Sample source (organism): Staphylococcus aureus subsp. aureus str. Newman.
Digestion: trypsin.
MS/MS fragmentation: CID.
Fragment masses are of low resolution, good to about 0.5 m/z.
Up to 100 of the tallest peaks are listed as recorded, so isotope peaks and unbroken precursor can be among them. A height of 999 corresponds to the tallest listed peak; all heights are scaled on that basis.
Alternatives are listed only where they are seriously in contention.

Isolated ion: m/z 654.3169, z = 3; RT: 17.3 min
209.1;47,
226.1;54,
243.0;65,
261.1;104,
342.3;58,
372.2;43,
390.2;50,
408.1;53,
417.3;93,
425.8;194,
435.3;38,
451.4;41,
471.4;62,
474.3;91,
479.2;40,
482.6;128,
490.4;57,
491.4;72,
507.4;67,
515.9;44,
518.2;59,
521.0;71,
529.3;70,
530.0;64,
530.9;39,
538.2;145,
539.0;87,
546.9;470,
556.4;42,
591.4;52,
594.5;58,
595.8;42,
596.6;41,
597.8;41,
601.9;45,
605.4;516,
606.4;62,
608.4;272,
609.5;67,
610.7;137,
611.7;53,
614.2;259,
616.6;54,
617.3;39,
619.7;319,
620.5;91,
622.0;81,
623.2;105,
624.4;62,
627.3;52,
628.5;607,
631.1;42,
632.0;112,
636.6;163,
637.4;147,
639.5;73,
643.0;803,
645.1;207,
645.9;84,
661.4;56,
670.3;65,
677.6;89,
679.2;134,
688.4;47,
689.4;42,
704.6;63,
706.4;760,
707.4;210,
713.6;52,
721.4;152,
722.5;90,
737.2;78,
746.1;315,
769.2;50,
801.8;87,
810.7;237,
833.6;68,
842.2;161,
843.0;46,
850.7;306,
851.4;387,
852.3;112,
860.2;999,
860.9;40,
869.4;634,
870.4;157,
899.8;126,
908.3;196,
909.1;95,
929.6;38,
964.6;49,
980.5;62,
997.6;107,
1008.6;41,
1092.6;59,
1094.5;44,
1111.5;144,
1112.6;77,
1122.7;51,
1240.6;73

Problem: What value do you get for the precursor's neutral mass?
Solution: Computed: 1959.929 Da. Method: (m/z − 1.00728) × 3.

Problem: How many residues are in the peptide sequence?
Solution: A total of 16 residues.

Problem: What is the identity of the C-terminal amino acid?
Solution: K (lysine).

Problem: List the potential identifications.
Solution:
- NKVEHIENQYTSQENK [0.99]

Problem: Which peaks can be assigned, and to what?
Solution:
y2	261.1
y3	390.2
y5	605.4
y6	706.4
y7	869.4
y8	997.6
y9	1111.5
y9++	556.4
y10	1240.6
y11++	677.6
y12++	746.1
y13++	810.7
y14++	860.2
b3	342.3
b4	471.4
b5	608.4
b6	721.4
b7++	425.8
b8	964.6
b9	1092.6
b9++	546.9
b10++	628.5
b11++	679.2
b15++	908.3
y3-H2O	372.2
y6-H2O	688.4
y9-NH3	1094.5
b14-H2O++	842.2
y5 isotope	606.4
b5 isotope	609.5
y6 isotope	707.4
y7 isotope	870.4
y9 isotope	1112.6